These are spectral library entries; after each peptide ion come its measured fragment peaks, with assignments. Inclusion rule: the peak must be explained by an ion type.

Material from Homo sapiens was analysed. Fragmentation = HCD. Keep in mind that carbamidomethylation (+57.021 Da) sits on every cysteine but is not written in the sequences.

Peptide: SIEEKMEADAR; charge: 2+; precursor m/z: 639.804
102.055, 12 imm E
104.053, 5 imm M
159.076, 2 internal AD-CO
173.128, 76 a2
175.119, 10 y1
187.071, 6 internal AD
201.123, 35 b2
241.081, 3 internal EE-H2O
246.156, 100 y2
259.092, 10 internal EE
261.091, 2 internal ME
330.167, 11 b3
361.183, 2 y3
410.700, 5 y7^2
432.220, 10 y4
459.206, 3 b4
466.216, 2 y8-H2O^2
475.226, 3 y8^2
530.741, 11 y9-H2O^2
539.742, 6 y9^2
561.261, 17 y5
630.794, 2 precursor-H2O^2
692.305, 36 y6
820.397, 22 y7
949.449, 16 y8
1033.452, 6 b9
1078.481, 24 y9
Probability: 99%

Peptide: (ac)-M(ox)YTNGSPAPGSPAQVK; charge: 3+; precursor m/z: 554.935
129.103, 6 y1-H2O
136.077, 13 imm Y
141.103, 8 internal PA-CO
147.114, 6 y1
155.083, 10 internal PG
162.059, 8 a1
169.099, 8 internal PA
190.054, 80 b1
237.124, 7 internal YT-CO
242.116, 11 internal GSP
246.182, 3 y2
265.120, 7 internal YT
271.670, 4 y5^2
273.122, 3 internal TNG
297.157, 12 internal PAQ
306.181, 7 y6-H2O^2
325.120, 5 a2
353.119, 8 b2
357.216, 4 y3-NH3
374.243, 4 y3
383.219, 8 y8-H2O^2
392.224, 75 y8^2
396.226, 6 internal PAQV
436.157, 4 b3-H2O
445.280, 3 y4
454.167, 11 b3
476.270, 3 y10^2
538.266, 8 internal PGSPAQ
542.334, 34 y5
625.235, 8 b5
629.365, 15 y6
686.387, 31 y7
694.253, 8 b6-H2O
765.432, 6 y8-H2O
783.441, 100 y8
854.484, 6 y9
951.533, 30 y10
Probability: 99%